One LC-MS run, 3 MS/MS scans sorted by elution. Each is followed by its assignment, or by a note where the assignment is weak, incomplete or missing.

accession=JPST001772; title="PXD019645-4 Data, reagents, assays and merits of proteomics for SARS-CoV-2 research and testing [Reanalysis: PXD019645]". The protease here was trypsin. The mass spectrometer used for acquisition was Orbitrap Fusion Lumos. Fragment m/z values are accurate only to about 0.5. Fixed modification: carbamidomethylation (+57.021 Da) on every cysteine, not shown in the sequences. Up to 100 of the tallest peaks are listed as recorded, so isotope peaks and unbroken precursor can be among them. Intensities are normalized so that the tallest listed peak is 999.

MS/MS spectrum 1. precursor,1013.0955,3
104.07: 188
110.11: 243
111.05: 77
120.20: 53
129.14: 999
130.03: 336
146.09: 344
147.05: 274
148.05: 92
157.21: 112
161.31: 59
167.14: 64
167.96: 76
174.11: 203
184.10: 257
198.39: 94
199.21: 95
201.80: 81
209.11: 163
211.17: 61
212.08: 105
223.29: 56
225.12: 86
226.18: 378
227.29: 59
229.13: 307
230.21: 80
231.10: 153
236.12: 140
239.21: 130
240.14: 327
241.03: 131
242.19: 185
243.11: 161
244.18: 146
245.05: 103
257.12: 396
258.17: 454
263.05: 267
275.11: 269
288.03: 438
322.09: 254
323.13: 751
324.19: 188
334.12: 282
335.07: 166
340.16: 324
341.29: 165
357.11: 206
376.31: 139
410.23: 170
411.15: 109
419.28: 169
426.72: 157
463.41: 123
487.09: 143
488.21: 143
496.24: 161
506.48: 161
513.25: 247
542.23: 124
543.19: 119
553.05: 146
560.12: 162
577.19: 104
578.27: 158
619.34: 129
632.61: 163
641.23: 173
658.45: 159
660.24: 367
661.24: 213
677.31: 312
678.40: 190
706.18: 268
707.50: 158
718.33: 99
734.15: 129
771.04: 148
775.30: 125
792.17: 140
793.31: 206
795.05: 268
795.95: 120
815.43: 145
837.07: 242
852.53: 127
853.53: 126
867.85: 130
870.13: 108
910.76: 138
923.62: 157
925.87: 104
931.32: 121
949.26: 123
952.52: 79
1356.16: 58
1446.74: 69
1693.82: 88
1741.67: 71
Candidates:
* [Acetyl]-MNNKFDALKDDDSGDHDQNEENSTQK (0.99)
Interpreted peaks:
y1: 147.05
y2: 275.11
y3: 376.31
y5: 577.19
y6: 706.18
y8: 949.26
y14(2+): 795.05
y15(2+): 852.53
b1: 174.11
b2: 288.03
b5: 677.31
b6: 792.17
b16(2+): 923.62
y1-H2O: 129.14
y2-H2O: 257.12
y8-H2O: 931.32
b5-NH3: 660.24
b6-NH3: 775.30
a1: 146.09
imm. M: 104.07
imm. H: 110.11
imm. F: 120.20

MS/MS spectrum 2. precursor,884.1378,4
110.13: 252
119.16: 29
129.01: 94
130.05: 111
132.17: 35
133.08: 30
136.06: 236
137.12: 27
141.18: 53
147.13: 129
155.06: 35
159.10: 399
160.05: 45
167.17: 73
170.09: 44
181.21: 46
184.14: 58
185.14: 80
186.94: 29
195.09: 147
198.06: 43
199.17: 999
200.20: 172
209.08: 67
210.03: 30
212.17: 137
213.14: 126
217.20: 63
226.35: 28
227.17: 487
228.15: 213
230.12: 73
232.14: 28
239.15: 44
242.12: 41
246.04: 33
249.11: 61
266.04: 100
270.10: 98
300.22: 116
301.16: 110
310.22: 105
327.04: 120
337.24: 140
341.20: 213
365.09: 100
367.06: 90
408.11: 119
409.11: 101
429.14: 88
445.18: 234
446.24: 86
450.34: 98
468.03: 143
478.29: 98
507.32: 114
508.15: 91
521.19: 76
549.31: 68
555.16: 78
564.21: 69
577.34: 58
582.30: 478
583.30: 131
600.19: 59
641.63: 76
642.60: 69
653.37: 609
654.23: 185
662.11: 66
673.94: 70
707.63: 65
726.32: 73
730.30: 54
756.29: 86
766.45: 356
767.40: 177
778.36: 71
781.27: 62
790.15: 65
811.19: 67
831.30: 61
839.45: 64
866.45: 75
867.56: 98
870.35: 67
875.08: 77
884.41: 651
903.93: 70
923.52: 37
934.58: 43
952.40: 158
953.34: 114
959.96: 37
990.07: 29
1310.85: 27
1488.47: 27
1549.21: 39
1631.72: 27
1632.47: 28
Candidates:
* LINPDGSESGCGGWGHMM[Oxidation]GDEGSAYWIAHQAVK (0.45)
* LINPDGSESGCGGWGHM[Oxidation]MGDEGSAYWIAHQAVK (0.45)
Too few site-determining ions to place the modification firmly.
Interpreted peaks, taking the likeliest candidate:
y1: 147.13
y2: 246.04
y4: 445.18
y5: 582.30
y6: 653.37
y7: 766.45
y15: 1631.72
b2: 227.17
b3: 341.20
y1-H2O: 129.01
y1-NH3: 130.05
y3-NH3: 300.22
y8-H2O: 934.58
b2-H2O: 209.08
a2: 199.17
imm. H: 110.13
imm. Y: 136.06
imm. W: 159.10
y4+i: 446.24
y5+i: 583.30
y6+i: 654.23
y7+i: 767.40

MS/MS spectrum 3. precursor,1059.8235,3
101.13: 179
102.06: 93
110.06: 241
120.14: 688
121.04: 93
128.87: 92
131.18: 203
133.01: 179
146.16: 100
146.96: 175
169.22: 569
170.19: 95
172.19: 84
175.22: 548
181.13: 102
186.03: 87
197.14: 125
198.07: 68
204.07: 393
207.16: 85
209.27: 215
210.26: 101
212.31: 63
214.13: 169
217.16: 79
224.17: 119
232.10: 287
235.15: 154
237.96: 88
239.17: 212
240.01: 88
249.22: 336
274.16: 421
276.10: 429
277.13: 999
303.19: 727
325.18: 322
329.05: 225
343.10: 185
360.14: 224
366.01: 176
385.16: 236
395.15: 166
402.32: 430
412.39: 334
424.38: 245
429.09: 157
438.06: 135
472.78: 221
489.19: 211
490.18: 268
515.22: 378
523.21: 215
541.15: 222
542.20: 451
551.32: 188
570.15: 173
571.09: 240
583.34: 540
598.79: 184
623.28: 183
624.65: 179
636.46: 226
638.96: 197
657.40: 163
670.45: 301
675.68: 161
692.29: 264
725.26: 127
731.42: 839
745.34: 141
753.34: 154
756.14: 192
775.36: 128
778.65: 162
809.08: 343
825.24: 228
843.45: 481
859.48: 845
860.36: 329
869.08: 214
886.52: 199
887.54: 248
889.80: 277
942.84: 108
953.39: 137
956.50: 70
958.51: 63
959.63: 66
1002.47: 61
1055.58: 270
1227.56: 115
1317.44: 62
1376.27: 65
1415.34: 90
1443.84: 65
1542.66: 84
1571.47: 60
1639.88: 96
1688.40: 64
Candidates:
* FEFQPHMGDM[Oxidation]ASQLCAQQPVQSELVQR (0.60)
* FEFQPHM[Oxidation]GDMASQLCAQQPVQSELVQR (0.30)
Too few site-determining ions to place the modification firmly.
Interpreted peaks, taking the likeliest candidate:
y1: 175.22
y2: 303.19
y3: 402.32
y4: 515.22
y6: 731.42
y7: 859.48
y8: 958.51
y9: 1055.58
y13: 1542.66
b2: 277.13
b5(2+): 325.18
b8-H2O: 956.50
a2: 249.22
imm. H: 110.06
imm. F: 120.14
y7+i: 860.36